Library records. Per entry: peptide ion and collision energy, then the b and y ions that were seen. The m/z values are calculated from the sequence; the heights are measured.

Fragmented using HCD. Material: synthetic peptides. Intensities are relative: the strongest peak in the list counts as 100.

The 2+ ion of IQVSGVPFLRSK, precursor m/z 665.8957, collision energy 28
mz:147.113, rel:3.0, label:y1
mz:234.145, rel:1.0, label:y2
mz:242.150, rel:85.0, label:b2
mz:341.218, rel:24.0, label:b3
mz:374.229, rel:2.0, label:y6²⁺
mz:390.246, rel:5.0, label:y3
mz:428.250, rel:5.0, label:b4
mz:485.272, rel:8.0, label:b5
mz:495.790, rel:2.0, label:y9²⁺
mz:503.330, rel:2.0, label:y4
mz:545.324, rel:18.0, label:y10²⁺
mz:549.327, rel:1.0, label:b10²⁺
mz:584.340, rel:11.0, label:b6
mz:609.354, rel:14.0, label:y11²⁺
mz:747.451, rel:100.0, label:y6
mz:846.520, rel:6.0, label:y7
mz:903.541, rel:23.0, label:y8
mz:990.573, rel:60.0, label:y9
mz:1089.641, rel:78.0, label:y10
mz:1097.647, rel:2.0, label:b10
mz:1217.700, rel:2.0, label:y11

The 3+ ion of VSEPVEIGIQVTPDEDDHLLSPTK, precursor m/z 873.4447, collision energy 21
mz:187.108, rel:10.0, label:b2
mz:316.150, rel:10.0, label:b3
mz:432.245, rel:5.0, label:y4
mz:512.271, rel:10.0, label:b5
mz:641.314, rel:10.0, label:b6
mz:683.828, rel:25.0, label:y12²⁺
mz:734.352, rel:30.0, label:y13²⁺
mz:754.398, rel:20.0, label:b7
mz:783.886, rel:15.0, label:y14²⁺
mz:811.420, rel:55.0, label:b8
mz:847.915, rel:25.0, label:y15²⁺
mz:904.457, rel:15.0, label:y16²⁺
mz:924.504, rel:5.0, label:b9
mz:932.968, rel:100.0, label:y17²⁺
mz:989.510, rel:40.0, label:y18²⁺
mz:1054.031, rel:30.0, label:y19²⁺
mz:1103.566, rel:10.0, label:y20²⁺
mz:1152.092, rel:90.0, label:y21²⁺
mz:1216.613, rel:5.0, label:y22²⁺
mz:1260.129, rel:10.0, label:y23²⁺
mz:1366.649, rel:20.0, label:y12
mz:1467.696, rel:5.0, label:y13

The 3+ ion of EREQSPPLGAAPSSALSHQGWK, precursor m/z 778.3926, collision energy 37
mz:147.113, rel:26.1, label:y1
mz:272.130, rel:11.6, label:b4²⁺
mz:364.172, rel:37.7, label:b6²⁺
mz:371.685, rel:7.2, label:y6²⁺
mz:390.214, rel:21.7, label:y3
mz:412.698, rel:44.9, label:b7²⁺
mz:415.194, rel:14.5, label:b3
mz:469.241, rel:17.4, label:b8²⁺
mz:497.751, rel:59.4, label:b9²⁺
mz:518.272, rel:31.9, label:y4
mz:533.270, rel:24.6, label:b10²⁺
mz:543.252, rel:23.2, label:b4
mz:550.778, rel:11.6, label:y10²⁺
mz:599.304, rel:31.9, label:y11²⁺
mz:630.284, rel:100.0, label:b5
mz:655.331, rel:42.0, label:y5
mz:742.363, rel:69.6, label:y6
mz:855.447, rel:39.1, label:y7
mz:926.484, rel:26.1, label:y8
mz:937.474, rel:20.3, label:b8
mz:994.495, rel:66.7, label:b9
mz:1013.516, rel:29.0, label:y9
mz:1065.532, rel:49.3, label:b10
mz:1100.548, rel:50.7, label:y10
mz:1136.569, rel:68.1, label:b11
mz:1197.601, rel:100.0, label:y11

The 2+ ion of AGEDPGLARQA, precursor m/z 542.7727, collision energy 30
mz:129.066, rel:12.0, label:b2
mz:218.114, rel:1.0, label:y2
mz:258.108, rel:14.0, label:b3
mz:356.709, rel:53.0, label:y7²⁺
mz:373.135, rel:27.0, label:b4
mz:374.215, rel:6.0, label:y3
mz:414.222, rel:7.0, label:y8²⁺
mz:445.252, rel:18.0, label:y4
mz:470.188, rel:2.0, label:b5
mz:478.743, rel:1.0, label:y9²⁺
mz:498.249, rel:3.0, label:b10²⁺
mz:507.254, rel:1.0, label:y10²⁺
mz:527.210, rel:2.0, label:b6
mz:558.336, rel:5.0, label:y5
mz:615.357, rel:17.0, label:y6
mz:640.294, rel:4.0, label:b7
mz:711.331, rel:1.0, label:b8
mz:712.410, rel:100.0, label:y7
mz:827.437, rel:11.0, label:y8
mz:867.432, rel:2.0, label:b9
mz:956.480, rel:2.0, label:y9
mz:1013.501, rel:2.0, label:y10

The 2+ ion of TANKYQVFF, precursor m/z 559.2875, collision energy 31
mz:166.086, rel:80.0, label:y1
mz:173.092, rel:38.0, label:b2
mz:287.135, rel:6.0, label:b3
mz:313.155, rel:89.0, label:y2
mz:353.680, rel:20.0, label:b6²⁺
mz:403.214, rel:7.0, label:b7²⁺
mz:412.223, rel:4.0, label:y3
mz:415.230, rel:16.0, label:b4
mz:578.293, rel:21.0, label:b5
mz:706.352, rel:75.0, label:b6
mz:805.420, rel:100.0, label:b7
mz:831.440, rel:5.0, label:y6
mz:945.483, rel:14.0, label:y7
mz:952.489, rel:9.0, label:b8
mz:1016.520, rel:3.0, label:y8

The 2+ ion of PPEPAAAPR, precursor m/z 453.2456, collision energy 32
mz:175.119, rel:3.0, label:y1
mz:195.113, rel:7.0, label:b2
mz:272.172, rel:5.0, label:y2
mz:291.672, rel:42.0, label:y6²⁺
mz:324.155, rel:16.0, label:b3
mz:343.209, rel:4.0, label:y3
mz:404.719, rel:18.0, label:y8²⁺
mz:414.246, rel:8.0, label:y4
mz:485.283, rel:9.0, label:y5
mz:582.336, rel:100.0, label:y6
mz:634.320, rel:3.0, label:b7
mz:711.378, rel:16.0, label:y7
mz:808.431, rel:46.0, label:y8

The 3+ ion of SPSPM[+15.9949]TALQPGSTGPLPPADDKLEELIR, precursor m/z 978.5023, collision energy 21
mz:698.378, rel:100.0, label:y12²⁺
mz:929.440, rel:50.0, label:b9
mz:1003.034, rel:100.0, label:y19²⁺
mz:1395.748, rel:50.0, label:y12

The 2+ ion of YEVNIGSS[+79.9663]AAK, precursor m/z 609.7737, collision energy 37
mz:147.113, rel:21.0, label:y1
mz:218.150, rel:12.0, label:y2
mz:289.187, rel:17.0, label:y3
mz:293.113, rel:100.0, label:b2
mz:392.182, rel:11.0, label:b3
mz:506.225, rel:6.0, label:b4
mz:600.239, rel:17.0, label:y6
mz:619.309, rel:4.0, label:b5
mz:713.323, rel:7.0, label:y7
mz:827.366, rel:9.0, label:y8
mz:926.434, rel:5.0, label:y9